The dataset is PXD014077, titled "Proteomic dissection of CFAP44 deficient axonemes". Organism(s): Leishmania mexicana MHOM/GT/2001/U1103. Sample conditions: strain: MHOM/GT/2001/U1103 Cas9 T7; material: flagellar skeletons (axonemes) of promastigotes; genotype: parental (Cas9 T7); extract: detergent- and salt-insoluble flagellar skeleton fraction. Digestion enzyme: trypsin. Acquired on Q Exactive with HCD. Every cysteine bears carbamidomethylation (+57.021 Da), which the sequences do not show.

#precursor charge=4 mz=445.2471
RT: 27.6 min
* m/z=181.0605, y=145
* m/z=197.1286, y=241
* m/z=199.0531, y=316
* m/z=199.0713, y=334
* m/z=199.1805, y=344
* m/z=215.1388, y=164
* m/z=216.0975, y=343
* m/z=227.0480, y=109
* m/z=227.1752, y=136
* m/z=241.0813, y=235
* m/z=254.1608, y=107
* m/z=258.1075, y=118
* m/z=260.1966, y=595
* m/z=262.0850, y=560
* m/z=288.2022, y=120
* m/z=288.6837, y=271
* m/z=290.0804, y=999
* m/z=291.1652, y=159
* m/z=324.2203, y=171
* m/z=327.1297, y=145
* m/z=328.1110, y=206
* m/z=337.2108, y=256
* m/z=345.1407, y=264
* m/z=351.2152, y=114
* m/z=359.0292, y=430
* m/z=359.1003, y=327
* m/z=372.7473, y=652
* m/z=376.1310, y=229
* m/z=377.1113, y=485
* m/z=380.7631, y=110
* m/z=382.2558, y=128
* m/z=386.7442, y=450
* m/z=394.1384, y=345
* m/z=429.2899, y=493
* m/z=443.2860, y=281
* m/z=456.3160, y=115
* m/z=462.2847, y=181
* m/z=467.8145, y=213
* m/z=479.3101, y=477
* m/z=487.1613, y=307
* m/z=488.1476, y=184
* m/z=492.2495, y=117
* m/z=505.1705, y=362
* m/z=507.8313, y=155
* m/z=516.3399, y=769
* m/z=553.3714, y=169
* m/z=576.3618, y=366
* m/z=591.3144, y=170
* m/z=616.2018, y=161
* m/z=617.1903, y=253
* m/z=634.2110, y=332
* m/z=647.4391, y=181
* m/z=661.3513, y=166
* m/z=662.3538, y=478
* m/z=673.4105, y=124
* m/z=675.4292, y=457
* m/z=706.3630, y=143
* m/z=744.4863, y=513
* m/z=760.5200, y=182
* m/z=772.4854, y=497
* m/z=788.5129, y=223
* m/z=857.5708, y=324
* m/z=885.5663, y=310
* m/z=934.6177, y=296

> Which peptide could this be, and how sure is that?
CESQELPPRKPPVIK [0.99]

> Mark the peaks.
* 260.20 = y(2)
* 262.09 = a(2)
* 290.08 = b(2)
* 327.13 = internal ESQ-18
* 345.14 = internal ESQ
* 351.22 = internal PPR
* 359.10 = b(3)-18
* 377.11 = b(3)
* 382.26 = y(10)^3+
* 456.32 = y(4)
* 467.81 = y(8)^2+
* 479.31 = internal PPRK
* 487.16 = b(4)-18
* 488.15 = b(4)-17
* 505.17 = b(4)
* 507.83 = y(9)-17^2+
* 516.34 = y(9)^2+
* 553.37 = y(5)
* 576.36 = internal PPRKP
* 616.20 = b(5)-18
* 617.19 = b(5)-17
* 634.21 = b(5)
* 673.41 = internal PPRKPP
* 675.43 = internal PRKPPV
* 934.62 = y(8)

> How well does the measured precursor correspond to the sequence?
The theoretical m/z is 445.2462, which gives an error of +2.1 ppm.